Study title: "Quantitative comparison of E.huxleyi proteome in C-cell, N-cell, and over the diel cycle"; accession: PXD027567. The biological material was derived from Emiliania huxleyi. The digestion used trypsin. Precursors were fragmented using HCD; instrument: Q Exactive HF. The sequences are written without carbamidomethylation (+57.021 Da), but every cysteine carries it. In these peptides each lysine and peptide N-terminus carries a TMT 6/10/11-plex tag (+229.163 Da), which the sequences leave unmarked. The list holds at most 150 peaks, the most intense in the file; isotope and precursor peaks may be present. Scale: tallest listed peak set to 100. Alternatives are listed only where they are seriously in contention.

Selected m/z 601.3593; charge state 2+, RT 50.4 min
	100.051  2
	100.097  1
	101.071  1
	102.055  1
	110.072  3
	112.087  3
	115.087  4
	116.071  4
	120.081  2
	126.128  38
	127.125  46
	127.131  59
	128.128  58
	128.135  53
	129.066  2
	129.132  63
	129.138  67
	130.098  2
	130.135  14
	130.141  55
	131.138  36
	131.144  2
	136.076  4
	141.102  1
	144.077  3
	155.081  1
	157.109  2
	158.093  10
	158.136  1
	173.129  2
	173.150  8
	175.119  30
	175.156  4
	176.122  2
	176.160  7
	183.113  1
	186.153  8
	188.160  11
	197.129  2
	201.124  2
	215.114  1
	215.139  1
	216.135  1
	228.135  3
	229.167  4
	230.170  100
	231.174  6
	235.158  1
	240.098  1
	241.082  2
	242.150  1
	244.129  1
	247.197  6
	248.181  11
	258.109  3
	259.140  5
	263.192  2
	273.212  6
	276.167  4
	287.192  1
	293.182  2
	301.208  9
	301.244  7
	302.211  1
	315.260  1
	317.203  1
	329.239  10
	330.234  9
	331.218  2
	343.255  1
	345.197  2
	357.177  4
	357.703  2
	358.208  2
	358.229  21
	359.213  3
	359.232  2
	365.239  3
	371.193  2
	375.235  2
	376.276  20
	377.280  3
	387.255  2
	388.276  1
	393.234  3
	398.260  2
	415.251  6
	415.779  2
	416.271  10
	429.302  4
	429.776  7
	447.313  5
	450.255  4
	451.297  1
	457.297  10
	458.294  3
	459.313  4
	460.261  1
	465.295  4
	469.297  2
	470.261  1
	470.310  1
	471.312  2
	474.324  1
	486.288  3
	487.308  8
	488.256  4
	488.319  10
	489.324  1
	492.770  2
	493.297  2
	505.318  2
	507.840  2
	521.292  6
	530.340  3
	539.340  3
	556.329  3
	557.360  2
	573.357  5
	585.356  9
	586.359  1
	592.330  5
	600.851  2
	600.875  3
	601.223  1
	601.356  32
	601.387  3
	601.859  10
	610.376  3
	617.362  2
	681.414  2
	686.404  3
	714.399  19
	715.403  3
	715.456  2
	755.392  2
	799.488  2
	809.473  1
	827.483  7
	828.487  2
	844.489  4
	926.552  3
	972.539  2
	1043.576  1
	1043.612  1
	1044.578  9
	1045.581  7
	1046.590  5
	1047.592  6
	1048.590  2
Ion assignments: y1 +R (175.119), y2 +T (276.167), y3 +V (375.235), y4 +I (488.319), y5 +E (617.362), y7 +VQ (844.489), b1 +Q (358.229), b2 +V (457.297), b3 +Q (585.356), b4 +E (714.399), b5 +I (827.483), b6 +V (926.552), y1-H2O (157.109), y1-NH3 (158.093), y2-NH3 (259.140), y4-H2O (470.310), b5-H2O (809.473), a1 (330.234), a2 (429.302), a3 (557.360), a4 (686.404), a5 (799.488), prec++ (601.356), int(VQE) (357.177), int(QEI) (371.193), int(VQEI) (470.261), Q immonium (101.071), E immonium (102.055), R-NH3 immonium (112.087), whole tag (230.170), reporter ion (126.128), reporter ion (127.125), reporter ion (127.131), reporter ion (128.128), reporter ion (128.135), reporter ion (129.132), reporter ion (129.138), reporter ion (130.135), reporter ion (130.141), reporter ion (131.138), reporter ion (131.144), y1 M+1 (176.122), whole tag M+1 (231.174), b1 M+1 (359.232), y4 M+1 (489.324), b3 M+1 (586.359), prec++ M+1 (601.859), b4 M+1 (715.403), b5 M+1 (828.487)
Proposed peptide: QVQEIVTR
Confidence: 0.99
Modified residues: only the fixed ones | Calculated monoisotopic mass: 1200.7029 Da | Error: +0.9 ppm | Cleavages seen: 7 of 7 | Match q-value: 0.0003 | From protein: ATP-dependent metalloprotease FtsH (EMIHUDRAFT_427625, R1BZN1) | Residues whose order the peaks leave open: none